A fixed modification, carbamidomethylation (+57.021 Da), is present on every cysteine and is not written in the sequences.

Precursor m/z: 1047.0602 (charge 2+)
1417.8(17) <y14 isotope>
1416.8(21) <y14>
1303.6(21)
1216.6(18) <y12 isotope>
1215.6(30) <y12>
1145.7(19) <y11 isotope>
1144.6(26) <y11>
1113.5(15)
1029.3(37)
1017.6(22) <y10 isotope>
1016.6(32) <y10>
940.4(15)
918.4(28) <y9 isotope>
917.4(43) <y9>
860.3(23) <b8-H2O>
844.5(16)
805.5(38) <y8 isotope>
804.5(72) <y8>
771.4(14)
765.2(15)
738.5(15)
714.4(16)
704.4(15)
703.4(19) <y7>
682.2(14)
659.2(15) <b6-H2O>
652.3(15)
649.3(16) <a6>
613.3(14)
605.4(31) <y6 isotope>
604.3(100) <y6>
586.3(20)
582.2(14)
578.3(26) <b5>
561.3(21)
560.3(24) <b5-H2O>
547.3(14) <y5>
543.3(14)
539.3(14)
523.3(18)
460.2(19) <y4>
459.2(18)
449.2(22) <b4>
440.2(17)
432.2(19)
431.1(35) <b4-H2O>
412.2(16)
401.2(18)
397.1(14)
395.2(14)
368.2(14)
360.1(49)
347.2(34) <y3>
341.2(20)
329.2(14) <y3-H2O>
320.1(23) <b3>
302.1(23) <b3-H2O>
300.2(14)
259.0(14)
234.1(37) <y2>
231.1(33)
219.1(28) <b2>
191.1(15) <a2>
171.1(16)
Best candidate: AFTEEVNSAQVITVGSIISK (prob. 99%)
PTMs: none
Molecular formula: C92H153N23O32
Calculated mass: 2092.1052 Da
Explained intensity: 60%
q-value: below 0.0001
Source protein: Glycine betaine/L-proline ABC transporter, ATPase subunit (Tery_4109, Q10XA7)
Location: 273-292
Organism: Trichodesmium erythraeum

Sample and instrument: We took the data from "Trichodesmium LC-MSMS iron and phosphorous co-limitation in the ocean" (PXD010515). The biological source of the sample is Trichodesmium erythraeum IMS101. Recorded for this sample: strain: IMS101. The digestion used trypsin. Mass spectrometer used: Orbitrap Fusion. MS2 resolution: low (0.5 m/z tolerance).